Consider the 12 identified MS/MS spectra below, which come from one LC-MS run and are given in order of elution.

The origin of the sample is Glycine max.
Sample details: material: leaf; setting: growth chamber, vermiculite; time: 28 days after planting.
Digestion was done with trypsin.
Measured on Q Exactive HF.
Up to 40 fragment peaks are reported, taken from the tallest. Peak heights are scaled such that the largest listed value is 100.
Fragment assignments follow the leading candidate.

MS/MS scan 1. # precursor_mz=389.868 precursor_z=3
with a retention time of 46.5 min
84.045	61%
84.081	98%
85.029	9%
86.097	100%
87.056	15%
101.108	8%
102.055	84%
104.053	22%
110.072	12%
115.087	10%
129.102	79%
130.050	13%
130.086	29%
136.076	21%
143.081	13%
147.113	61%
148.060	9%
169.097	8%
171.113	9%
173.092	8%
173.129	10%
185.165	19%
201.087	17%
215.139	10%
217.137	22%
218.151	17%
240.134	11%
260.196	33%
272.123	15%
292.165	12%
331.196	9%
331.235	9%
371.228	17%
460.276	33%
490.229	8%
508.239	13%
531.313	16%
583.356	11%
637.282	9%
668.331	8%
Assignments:
84.045 → imm(E-H2O)
84.081 → imm(K-NH3)
86.097 → imm(L/I)
101.108 → a1
102.055 → imm(E)
129.102 → y1-H2O
130.086 → y1-NH3
136.076 → imm(Y)
147.113 → y1
260.196 → y2
272.123 → EAA internal
292.165 → b2
371.228 → y3-H2O
460.276 → y4
490.229 → b4-H2O
508.239 → b4
531.313 → y5
637.282 → b5
Assignment: KYSEEAAELK, probability 99%
Theoretical neutral mass: 1166.5819 Da
Measured neutral mass: 1166.582 Da

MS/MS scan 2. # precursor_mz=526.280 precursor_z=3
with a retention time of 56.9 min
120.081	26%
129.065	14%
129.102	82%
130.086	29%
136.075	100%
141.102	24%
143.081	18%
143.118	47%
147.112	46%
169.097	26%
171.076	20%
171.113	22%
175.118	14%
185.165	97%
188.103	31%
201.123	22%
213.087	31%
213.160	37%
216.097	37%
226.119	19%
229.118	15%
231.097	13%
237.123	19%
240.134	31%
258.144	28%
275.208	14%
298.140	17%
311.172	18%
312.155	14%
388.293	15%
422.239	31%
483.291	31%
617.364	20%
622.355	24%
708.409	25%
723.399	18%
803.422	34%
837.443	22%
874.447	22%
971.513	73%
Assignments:
129.102 → y1-H2O
130.086 → y1-NH3
136.075 → imm(Y)
147.112 → y1
185.165 → a2
213.160 → b2
226.119 → PAG internal
275.208 → y2
388.293 → y3
617.364 → y6
803.422 → y8
971.513 → y10
Assignment: IVETYPAGEGGDLKK, probability 99%
Theoretical neutral mass: 1575.8144 Da
Measured neutral mass: 1575.818 Da

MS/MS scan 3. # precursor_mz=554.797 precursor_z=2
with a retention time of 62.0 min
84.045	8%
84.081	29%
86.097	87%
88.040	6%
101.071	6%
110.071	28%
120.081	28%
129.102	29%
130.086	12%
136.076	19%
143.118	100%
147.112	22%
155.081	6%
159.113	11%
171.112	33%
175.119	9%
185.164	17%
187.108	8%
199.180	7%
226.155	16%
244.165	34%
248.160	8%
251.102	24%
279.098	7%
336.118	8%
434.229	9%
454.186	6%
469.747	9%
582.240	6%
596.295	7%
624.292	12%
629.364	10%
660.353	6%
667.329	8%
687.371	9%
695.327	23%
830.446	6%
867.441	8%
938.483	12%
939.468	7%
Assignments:
84.081 → imm(K-NH3)
86.097 → imm(L/I)
110.071 → imm(H)
129.102 → y1-H2O
130.086 → y1-NH3
143.118 → a2
147.112 → y1
171.112 → b2
226.155 → y2-H2O
244.165 → y2
434.229 → y9^2
469.747 → y10^2
596.295 → a7
624.292 → b7
667.329 → a8
695.327 → b8
867.441 → y9
938.483 → y10
Assignment: GIAGGMHAGLPK, probability 90%
Theoretical neutral mass: 1107.5859 Da
Measured neutral mass: 1107.579 Da

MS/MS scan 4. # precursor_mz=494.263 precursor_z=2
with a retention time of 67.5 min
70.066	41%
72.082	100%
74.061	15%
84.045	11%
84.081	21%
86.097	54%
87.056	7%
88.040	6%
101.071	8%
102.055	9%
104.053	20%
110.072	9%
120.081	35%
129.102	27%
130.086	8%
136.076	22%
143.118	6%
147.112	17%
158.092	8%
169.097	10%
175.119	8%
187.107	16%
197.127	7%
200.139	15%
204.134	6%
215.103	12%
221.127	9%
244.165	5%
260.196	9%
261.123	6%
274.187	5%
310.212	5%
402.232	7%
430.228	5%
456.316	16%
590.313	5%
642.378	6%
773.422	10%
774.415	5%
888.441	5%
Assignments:
70.066 → imm(P)
72.082 → imm(V)
84.045 → imm(E-H2O)
84.081 → imm(K-NH3)
86.097 → imm(L/I)
88.040 → imm(D)
102.055 → imm(E)
104.053 → imm(M)
129.102 → y1-H2O
130.086 → y1-NH3
147.112 → y1
187.107 → a2
197.127 → PV internal
215.103 → b2
260.196 → y2
310.212 → PVL internal
456.316 → y4
642.378 → y6
773.422 → y7
888.441 → y8
Assignment: VDMGEPVLK, probability 99%
Theoretical neutral mass: 986.5107 Da
Measured neutral mass: 986.511 Da

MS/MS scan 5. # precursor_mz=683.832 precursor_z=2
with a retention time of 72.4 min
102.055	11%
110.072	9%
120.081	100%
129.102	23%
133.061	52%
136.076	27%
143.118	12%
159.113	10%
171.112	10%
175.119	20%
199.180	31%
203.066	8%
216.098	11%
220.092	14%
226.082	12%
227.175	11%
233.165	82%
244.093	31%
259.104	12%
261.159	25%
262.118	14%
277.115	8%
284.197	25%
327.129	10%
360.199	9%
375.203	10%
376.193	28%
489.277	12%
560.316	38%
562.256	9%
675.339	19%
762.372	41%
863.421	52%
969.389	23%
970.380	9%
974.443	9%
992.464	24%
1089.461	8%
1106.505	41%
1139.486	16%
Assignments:
102.055 → imm(E)
120.081 → imm(F)
143.118 → LG-CO internal
171.112 → LG internal
175.119 → y1
203.066 → SD internal
216.098 → NE-CO internal
226.082 → NE-H2O internal
233.165 → a2
244.093 → NE internal
261.159 → b2
262.118 → FN internal
375.203 → b3
376.193 → y4
489.277 → y5
560.316 → y6
675.339 → y7
762.372 → y8
863.421 → y9
974.443 → b9-NH3
992.464 → y10
1106.505 → y11
Assignment: LFNETSDALGGSR, probability 99%
Theoretical neutral mass: 1365.6525 Da
Measured neutral mass: 1365.649 Da

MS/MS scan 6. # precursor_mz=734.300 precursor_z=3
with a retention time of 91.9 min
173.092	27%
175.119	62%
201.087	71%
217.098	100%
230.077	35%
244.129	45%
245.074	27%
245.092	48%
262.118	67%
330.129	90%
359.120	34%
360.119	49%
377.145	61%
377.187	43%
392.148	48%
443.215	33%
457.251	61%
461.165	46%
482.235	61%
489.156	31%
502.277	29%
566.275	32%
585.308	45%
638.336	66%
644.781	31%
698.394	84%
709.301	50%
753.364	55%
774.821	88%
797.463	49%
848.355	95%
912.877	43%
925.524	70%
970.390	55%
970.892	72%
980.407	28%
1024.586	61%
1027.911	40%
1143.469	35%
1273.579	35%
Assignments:
175.119 → y1
230.077 → ND internal
245.092 → b2-NH3
262.118 → b2
359.120 → NDE internal
360.119 → b3-NH3
377.145 → b3
377.187 → y6^2
392.148 → DEF internal
482.235 → y4
489.156 → b4-NH3
638.336 → y5
644.781 → y10^2
709.301 → y11^2
753.364 → y6
774.821 → y12^2
848.355 → y13^2
912.877 → y14^2
980.407 → y8-NH3
1143.469 → y9-NH3
Assignment: FNDEFMEQYEDDRGYSR, probability 99%
Theoretical neutral mass: 2199.8804 Da
Measured neutral mass: 2199.878 Da

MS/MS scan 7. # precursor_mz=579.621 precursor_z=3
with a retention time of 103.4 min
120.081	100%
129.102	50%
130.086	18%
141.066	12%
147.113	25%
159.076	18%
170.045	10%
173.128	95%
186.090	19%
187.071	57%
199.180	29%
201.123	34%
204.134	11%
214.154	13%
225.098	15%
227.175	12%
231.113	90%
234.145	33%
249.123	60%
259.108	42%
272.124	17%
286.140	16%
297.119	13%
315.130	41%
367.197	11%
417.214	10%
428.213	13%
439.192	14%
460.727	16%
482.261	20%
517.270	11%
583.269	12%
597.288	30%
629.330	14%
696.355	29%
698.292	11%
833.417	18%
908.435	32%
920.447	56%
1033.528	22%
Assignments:
120.081 → imm(F)
129.102 → y1-H2O
130.086 → y1-NH3
147.113 → y1
159.076 → GE-CO internal
173.128 → IS-CO internal
187.071 → GE internal
199.180 → LI-CO internal
201.123 → IS internal
225.098 → SH internal
227.175 → LI internal
234.145 → y2
249.123 → a2
259.108 → b2-H2O
297.119 → GEQ-H2O internal
315.130 → GEQ internal
417.214 → y7^2
428.213 → GEQL internal
439.192 → SHVD internal
460.727 → y8^2
482.261 → y4
517.270 → y9^2
597.288 → y5
629.330 → y11-NH3^2
696.355 → y6
833.417 → y7
920.447 → y8
1033.528 → y9
Assignment: EFGEQLISHVDTFSK, probability 99%
Theoretical neutral mass: 1735.8417 Da
Measured neutral mass: 1735.841 Da

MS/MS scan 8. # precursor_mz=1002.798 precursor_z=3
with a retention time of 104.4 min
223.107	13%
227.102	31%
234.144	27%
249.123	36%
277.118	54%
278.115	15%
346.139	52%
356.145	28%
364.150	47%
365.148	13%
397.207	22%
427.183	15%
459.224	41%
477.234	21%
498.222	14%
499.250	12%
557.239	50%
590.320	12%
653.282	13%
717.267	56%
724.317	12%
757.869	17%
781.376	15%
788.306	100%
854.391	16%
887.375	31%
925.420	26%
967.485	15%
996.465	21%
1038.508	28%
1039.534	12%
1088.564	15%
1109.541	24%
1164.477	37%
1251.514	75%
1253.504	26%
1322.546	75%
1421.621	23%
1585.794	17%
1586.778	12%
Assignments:
227.102 → PE internal
234.144 → y2
249.123 → a2
277.118 → b2
278.115 → YN internal
346.139 → b3-H2O
356.145 → EPE internal
364.150 → b3
397.207 → y3
427.183 → PEEA internal
459.224 → b4-H2O
477.234 → b4
498.222 → PEEAA internal
557.239 → y4
590.320 → b5
653.282 → PEPEEA internal
717.267 → y5
757.869 → b14^2
788.306 → y6
887.375 → y7
1088.564 → b10
1164.477 → y9
1251.514 → y10
1322.546 → y11
1421.621 → y12
Assignment: FESILGSKPEPEEAAVASYNVAC[+57.0215]C[+57.0215]YSK, probability 99%
Theoretical neutral mass: 3005.3787 Da
Measured neutral mass: 3005.372 Da

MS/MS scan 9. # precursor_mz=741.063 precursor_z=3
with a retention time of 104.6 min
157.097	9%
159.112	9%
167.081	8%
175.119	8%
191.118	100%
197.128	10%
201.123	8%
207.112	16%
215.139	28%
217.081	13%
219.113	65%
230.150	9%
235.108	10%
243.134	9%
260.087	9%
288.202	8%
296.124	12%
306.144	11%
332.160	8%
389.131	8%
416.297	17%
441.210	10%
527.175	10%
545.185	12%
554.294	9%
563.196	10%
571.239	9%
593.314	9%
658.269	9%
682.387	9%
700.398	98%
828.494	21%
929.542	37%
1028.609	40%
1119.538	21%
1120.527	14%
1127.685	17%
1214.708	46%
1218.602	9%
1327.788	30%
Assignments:
191.118 → a2
201.123 → LS internal
215.139 → EI-CO internal
217.081 → SE internal
219.113 → b2
230.150 → TK internal
243.134 → EI internal
260.087 → SDG internal
306.144 → b3
389.131 → DGSE internal
441.210 → PTNQ internal
554.294 → PTNQL internal
682.387 → y6-H2O
700.398 → y6
828.494 → y7
929.542 → y8
1028.609 → y9
1127.685 → y10
1214.708 → y11
1327.788 → y12
Assignment: FASSDGSEILSVVTKPTNQLK, probability 90%
Theoretical neutral mass: 2220.1638 Da
Measured neutral mass: 2220.167 Da

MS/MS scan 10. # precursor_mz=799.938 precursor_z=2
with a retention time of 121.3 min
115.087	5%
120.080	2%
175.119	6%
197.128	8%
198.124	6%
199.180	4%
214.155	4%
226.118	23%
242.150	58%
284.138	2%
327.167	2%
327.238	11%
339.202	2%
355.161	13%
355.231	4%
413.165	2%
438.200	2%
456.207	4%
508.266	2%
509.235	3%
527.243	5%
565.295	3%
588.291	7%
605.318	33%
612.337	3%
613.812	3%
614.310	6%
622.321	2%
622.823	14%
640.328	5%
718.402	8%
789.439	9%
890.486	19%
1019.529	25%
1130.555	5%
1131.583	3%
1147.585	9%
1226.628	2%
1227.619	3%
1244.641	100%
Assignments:
120.080 → imm(F)
175.119 → y1
198.124 → PQ-CO internal
214.155 → a3
226.118 → PQ internal
242.150 → b3
284.138 → PW internal
327.238 → a4
339.202 → IPQ internal
355.161 → PQE internal
355.231 → b4
456.207 → PQET internal
508.266 → y3
527.243 → PQETA internal
565.295 → y9-H2O^2
588.291 → y4-NH3
605.318 → y4
613.812 → y10-H2O^2
614.310 → y10-NH3^2
622.823 → y10^2
640.328 → PQETAL internal
718.402 → y5
789.439 → y6
890.486 → y7
1019.529 → y8
1130.555 → y9-NH3
1147.585 → y9
1226.628 → y10-H2O
1227.619 → y10-NH3
1244.641 → y10
Assignment: AGLIPQETALPWFR, probability 99%
Theoretical neutral mass: 1597.8617 Da
Measured neutral mass: 1597.861 Da

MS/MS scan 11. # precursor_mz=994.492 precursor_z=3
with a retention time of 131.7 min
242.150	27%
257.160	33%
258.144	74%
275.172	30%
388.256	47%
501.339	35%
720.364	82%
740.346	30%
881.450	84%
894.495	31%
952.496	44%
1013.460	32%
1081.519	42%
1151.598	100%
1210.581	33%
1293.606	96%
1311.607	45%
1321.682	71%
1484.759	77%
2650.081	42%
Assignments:
242.150 → LQ internal
257.160 → y2-H2O
258.144 → y2-NH3
275.172 → y2
388.256 → y3
501.339 → y4
740.346 → b13-H2O^2
881.450 → b8
894.495 → y7
952.496 → b9
1081.519 → b10
1151.598 → y9
1210.581 → b11
1293.606 → b12-H2O
1311.607 → b12
1321.682 → y11
1484.759 → y12
Assignment: VFSHPDVVAEETWYGIEQEYTLLQK, probability 99%
Theoretical neutral mass: 2980.4495 Da
Measured neutral mass: 2980.454 Da

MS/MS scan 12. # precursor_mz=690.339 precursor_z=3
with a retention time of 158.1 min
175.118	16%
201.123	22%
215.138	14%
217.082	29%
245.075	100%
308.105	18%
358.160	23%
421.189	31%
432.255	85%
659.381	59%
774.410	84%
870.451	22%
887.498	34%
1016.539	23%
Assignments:
175.118 → y1
201.123 → SL internal
217.082 → a2
245.075 → b2
308.105 → FC[+57.0215] internal
358.160 → b3
421.189 → IFC[+57.0215] internal
432.255 → y4
659.381 → y6
774.410 → y7
887.498 → y8
Assignment: DEIFC[+57.0215]LFEGALDNLGSLR, probability 90%
Theoretical neutral mass: 2067.9935 Da
Measured neutral mass: 2067.995 Da